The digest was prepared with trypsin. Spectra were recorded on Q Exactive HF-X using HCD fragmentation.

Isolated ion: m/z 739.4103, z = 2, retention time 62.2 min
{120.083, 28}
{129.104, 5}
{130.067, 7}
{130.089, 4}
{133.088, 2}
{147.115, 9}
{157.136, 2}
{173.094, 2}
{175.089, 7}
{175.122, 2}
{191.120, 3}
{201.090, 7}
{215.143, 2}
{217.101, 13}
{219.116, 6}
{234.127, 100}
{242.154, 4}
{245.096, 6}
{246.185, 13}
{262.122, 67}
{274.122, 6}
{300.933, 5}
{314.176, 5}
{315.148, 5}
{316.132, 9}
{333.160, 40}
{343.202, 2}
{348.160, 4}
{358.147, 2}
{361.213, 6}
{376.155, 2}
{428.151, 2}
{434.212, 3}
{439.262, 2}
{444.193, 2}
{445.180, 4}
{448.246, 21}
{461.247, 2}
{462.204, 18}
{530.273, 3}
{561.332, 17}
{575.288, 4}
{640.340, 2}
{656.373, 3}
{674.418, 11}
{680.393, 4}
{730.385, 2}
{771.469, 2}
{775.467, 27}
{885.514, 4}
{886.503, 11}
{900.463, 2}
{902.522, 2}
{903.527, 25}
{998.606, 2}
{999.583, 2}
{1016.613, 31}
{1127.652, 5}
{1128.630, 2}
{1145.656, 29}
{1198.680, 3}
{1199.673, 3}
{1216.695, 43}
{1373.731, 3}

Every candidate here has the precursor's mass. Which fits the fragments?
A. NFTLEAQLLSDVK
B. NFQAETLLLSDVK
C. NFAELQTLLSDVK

NFAELQTLLSDVK (C). Matched fragment ions of the b and y series: 8 for A, 8 for B and 15 for C.

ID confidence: 0.99
Peak identities: 120.083 -> immonium F; 129.104 -> y1-H2O; 130.089 -> y1-NH3; 147.115 -> y1; 173.094 -> int. AE-CO; 191.120 -> int. FA-CO; 201.090 -> int. AE; 215.143 -> int. TL; 219.116 -> int. FA; 234.127 -> a2; 242.154 -> int. LQ; 245.096 -> b2-NH3; 246.185 -> y2; 262.122 -> b2; 314.176 -> int. AEL; 315.148 -> b3-H2O; 316.132 -> b3-NH3; 333.160 -> b3; 343.202 -> y3-H2O; 348.160 -> int. FAE; 361.213 -> y3; 434.212 -> a4; 444.193 -> b4-H2O; 445.180 -> b4-NH3; 448.246 -> y4; 461.247 -> int. FAEL; 462.204 -> b4; 561.332 -> y5; 575.288 -> b5; 674.418 -> y6; 775.467 -> y7; 885.514 -> y8-H2O; 886.503 -> y8-NH3; 900.463 -> b8-NH3; 903.527 -> y8; 998.606 -> y9-H2O; 999.583 -> y9-NH3; 1016.613 -> y9; 1127.652 -> y10-H2O; 1128.630 -> y10-NH3; 1145.656 -> y10; 1198.680 -> y11-H2O; 1199.673 -> y11-NH3; 1216.695 -> y11